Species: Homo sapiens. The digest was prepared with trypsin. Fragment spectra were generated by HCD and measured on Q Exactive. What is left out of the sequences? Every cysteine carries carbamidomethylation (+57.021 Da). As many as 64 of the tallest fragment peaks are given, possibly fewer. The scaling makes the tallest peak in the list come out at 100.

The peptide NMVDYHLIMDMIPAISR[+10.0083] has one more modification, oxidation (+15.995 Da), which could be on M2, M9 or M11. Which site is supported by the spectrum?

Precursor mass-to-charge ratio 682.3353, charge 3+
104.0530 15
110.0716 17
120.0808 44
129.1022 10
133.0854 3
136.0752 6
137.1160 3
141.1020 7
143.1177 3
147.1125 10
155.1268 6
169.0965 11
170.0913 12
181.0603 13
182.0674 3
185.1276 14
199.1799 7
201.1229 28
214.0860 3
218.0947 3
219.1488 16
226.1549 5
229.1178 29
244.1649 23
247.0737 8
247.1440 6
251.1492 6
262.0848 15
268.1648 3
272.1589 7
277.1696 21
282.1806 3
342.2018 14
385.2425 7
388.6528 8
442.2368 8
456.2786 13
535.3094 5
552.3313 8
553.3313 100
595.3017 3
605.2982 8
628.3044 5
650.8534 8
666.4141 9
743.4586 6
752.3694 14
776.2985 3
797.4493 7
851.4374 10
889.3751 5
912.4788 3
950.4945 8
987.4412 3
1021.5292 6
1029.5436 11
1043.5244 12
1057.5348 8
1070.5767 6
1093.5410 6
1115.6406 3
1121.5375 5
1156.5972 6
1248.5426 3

M2 is the modified position, so the peptide reads NM[+15.9949]VDYHLIMDMIPAISR[+10.0083]. The signal assigned to b(2) at 262.0848, b(6) 2+ at 388.6528 and y(9) at 1043.5244 is compatible with M2 and not with M9. What is seen for b(2) at 262.0848, b(6) 2+ at 388.6528 and y(9) at 1043.5244 fits M2 and does not fit M11.

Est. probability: 99%
Fragment matches:
M immonium: 104.0530
H immonium: 110.0716
Y immonium: 136.0752
internal-PA-CO: 141.1020
internal-PA: 169.0965
y(1): 185.1276
internal-IS: 201.1229
internal-MD: 247.0737
internal-HL: 251.1492
b(2): 262.0848
y(5)-H2O 2+: 268.1648
y(2): 272.1589
y(5) 2+: 277.1696
internal-IPA: 282.1806
y(3): 385.2425
b(6) 2+: 388.6528
y(4): 456.2786
y(5): 553.3313
y(15) 3+: 595.3017
y(6): 666.4141
b(6): 776.2985
y(7): 797.4493
b(7): 889.3751
y(8): 912.4788
y(9): 1043.5244
y(10): 1156.5972
b(10): 1248.5426